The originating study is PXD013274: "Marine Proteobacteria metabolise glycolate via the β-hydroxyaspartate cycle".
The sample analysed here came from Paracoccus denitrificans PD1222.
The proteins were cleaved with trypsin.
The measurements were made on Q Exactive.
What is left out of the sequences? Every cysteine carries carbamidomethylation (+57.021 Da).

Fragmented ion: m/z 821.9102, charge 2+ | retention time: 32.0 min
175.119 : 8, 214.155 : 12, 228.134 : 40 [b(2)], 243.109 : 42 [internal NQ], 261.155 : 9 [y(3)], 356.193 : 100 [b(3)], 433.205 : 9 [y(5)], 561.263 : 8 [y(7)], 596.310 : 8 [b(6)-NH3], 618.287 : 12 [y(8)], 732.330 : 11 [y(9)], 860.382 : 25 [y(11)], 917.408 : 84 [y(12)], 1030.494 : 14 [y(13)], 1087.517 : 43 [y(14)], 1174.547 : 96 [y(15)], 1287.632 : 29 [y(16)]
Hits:
1. INQISGLGGANGGAGDGGK [99%]
Elemental formula: C66H111N23O26; Calculated mass: 1641.8071 Da; Precursor mass error: -0.7 ppm; Bonds covered: 12 of 18; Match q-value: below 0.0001; Species: Paracoccus denitrificans; Order taken from the database: I1-N2, G9-A10, G13-A14, G15-D16, G17-K19